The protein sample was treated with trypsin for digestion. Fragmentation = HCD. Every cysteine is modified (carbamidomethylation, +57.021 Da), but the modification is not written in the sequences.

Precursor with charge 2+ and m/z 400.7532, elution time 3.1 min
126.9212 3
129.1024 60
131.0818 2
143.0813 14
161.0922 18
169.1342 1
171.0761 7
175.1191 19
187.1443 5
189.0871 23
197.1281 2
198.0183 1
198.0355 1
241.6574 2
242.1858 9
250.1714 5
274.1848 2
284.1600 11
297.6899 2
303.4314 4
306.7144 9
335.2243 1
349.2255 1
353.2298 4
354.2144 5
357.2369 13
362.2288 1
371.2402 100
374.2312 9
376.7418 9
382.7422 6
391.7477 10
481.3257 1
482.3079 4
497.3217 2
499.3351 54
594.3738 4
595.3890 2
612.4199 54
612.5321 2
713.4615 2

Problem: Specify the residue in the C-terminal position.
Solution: R, that is, arginine.

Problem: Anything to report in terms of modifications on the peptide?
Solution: No, there is none to report.

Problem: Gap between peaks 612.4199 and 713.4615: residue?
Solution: Delta = 101.0416; match: threonine (T) (residue mass 101.0477).

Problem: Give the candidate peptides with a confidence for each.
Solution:
#1 STLKPVR (almost certain)

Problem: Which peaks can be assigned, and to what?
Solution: y3 = 371.24, y4 = 499.34, y5 = 612.42, b2 = 189.09, y1 = 175.12, a2 = 161.09, y6(2+) = 357.24, b3-H2O = 284.16, prec-H2O(2+) = 391.75, int(LK) = 242.19, y5(2+) = 306.71, b2-H2O = 171.08, y4(2+) = 250.17, y3-NH3 = 354.21, y4-NH3 = 482.31, y3-H2O = 353.23, y4-NH3(2+) = 241.66, y5-NH3 = 595.39, y2 = 274.18, int(PV) = 197.13, y6 = 713.46, int(PV-CO) = 169.13, y4-H2O = 481.33

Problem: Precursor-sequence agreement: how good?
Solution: The theoretical m/z is 400.7531, which gives an error of +0.3 ppm.

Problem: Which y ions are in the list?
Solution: y1, y2, y3, y4, y5 and y6.